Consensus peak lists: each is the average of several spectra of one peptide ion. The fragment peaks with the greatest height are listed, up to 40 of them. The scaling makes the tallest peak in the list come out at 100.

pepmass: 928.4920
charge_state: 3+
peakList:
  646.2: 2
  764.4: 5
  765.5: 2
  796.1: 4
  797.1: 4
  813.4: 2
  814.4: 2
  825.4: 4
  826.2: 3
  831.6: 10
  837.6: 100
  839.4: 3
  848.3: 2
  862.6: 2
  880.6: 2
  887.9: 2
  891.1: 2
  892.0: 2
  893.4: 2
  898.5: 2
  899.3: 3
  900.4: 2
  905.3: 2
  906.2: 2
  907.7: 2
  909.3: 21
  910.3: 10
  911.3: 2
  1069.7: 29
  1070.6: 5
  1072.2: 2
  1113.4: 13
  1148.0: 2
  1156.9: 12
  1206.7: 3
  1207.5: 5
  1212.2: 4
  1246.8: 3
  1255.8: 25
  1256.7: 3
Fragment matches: 1069.7 [y20++]; 1113.4 [y21++ +S]; 1156.9 [y22++ +S]; 1207.5 [y23++ +T]; 1255.8 [y24++ +P]; 837.6 [y24+++]; 880.6 [y25+++ +E]; 764.4 [b16++]; 1246.8 [y24-H2O++]; 831.6 [y24-H2O+++]
Proposed peptide: SGEPTSSPSVAAFVLPNKPIADNFPLK (0.60)

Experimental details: Sample organism: Schizosaccharomyces pombe. How were the ions fragmented? By CID. Fragment masses are of low resolution, good to about 0.5 m/z.